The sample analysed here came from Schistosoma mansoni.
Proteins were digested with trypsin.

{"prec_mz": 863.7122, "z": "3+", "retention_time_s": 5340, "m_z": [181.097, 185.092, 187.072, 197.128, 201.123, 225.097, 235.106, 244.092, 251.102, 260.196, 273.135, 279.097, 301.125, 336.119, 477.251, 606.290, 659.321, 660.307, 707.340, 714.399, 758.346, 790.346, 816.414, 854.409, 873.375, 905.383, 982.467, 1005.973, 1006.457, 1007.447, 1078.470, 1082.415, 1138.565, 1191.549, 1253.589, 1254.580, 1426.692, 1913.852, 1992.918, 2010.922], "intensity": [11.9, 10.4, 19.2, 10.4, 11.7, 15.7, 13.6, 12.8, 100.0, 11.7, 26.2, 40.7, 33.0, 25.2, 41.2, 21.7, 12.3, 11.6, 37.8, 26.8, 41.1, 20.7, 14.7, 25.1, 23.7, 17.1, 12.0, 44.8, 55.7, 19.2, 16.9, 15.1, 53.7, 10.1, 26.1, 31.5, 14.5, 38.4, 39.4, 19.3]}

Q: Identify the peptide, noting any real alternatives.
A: DYGENPPTSC[Carbamidomethyl]SKDGVQFTEGC[Carbamidomethyl]IK - 99%

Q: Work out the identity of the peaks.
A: 251.102 [a2], 1138.565 [y10], 1005.973 [y18^2], 477.251 [y4], 279.097 [b2], 1992.918 [y18-18], 1913.852 [y17], 707.340 [y6], 1253.589 [y11], 336.119 [b3], 854.409 [y7], 606.290 [y5], 2010.922 [y18], 187.072 [GE internal], 244.092 [EN internal], 982.467 [y8], 260.196 [y2]

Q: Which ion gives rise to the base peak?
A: What appears at m/z 251.102 is a2, namely the first 2 residues (DY), charge 1+, minus CO.